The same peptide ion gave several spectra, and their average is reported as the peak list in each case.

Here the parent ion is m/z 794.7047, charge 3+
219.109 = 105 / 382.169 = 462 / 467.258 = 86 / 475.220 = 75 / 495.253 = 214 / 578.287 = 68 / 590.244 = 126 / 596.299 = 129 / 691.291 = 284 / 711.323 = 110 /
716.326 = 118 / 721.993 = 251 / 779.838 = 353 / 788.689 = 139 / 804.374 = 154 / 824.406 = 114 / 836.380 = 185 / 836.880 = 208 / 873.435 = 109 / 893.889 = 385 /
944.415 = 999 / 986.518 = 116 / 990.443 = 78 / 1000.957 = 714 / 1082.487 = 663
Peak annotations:
b2	219.109
b3	382.169
a4	467.258
y4	475.220
b4	495.253
b5-H2O	578.287
y5	590.244
b5	596.299
y6	691.291
b6	711.323
y19^3+	721.993
y14^2+	779.838
p-H2O^3+	788.689
y7	804.374
b7	824.406
y15^2+	836.380
y15^2+ isotope	836.880
y16^2+	893.889
y17^2+	944.415
y8	990.443
y18^2+	1000.957
y19^2+	1082.487
Candidate: AFYLTDLGSEHGTWITDNEGR
ID confidence: 0.99
Other possibilities: nothing close
Mods: none
Chemical formula: C105H152N28O36

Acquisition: Sample organism: Zea mays. Frag. method: CID.